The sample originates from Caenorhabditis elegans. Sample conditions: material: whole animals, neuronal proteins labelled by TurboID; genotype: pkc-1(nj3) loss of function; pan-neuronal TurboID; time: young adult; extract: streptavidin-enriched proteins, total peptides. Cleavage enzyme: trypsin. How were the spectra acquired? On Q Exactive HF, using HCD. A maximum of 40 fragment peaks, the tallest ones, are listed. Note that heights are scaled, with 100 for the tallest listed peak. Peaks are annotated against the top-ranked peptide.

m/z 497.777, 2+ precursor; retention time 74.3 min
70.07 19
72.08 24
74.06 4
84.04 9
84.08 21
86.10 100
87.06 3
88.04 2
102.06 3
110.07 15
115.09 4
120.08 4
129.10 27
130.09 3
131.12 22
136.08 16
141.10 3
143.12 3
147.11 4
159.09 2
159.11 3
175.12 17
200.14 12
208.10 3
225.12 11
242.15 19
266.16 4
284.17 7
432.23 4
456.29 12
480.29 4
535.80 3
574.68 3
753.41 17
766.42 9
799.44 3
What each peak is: 70.07: imm. P; 72.08: imm. V; 84.04: imm. Q-NH3; 84.08: imm. K-NH3; 86.10: imm. L/I; 110.07: imm. H; 129.10: y1-H2O; 130.09: y1-NH3; 147.11: y1; 159.09: imm. W; 225.12: b2-NH3; 242.15: b2; 266.16: y2-H2O; 284.17: y2; 432.23: y7-H2O 2+; 480.29: y4; 753.41: y6
Best hit: LQWSPVHK
Confidence in the match: high
Could also be: none found
Molecular formula: C47H71N13O11
Share of listed intensity explained: 69%
Backbone bonds with an ion: 4 of 7
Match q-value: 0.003
Taxon: Caenorhabditis elegans
Measured neutral mass: 993.539 Da
Order not shown by the fragments: L1-Q2, W3-S4, P5-V6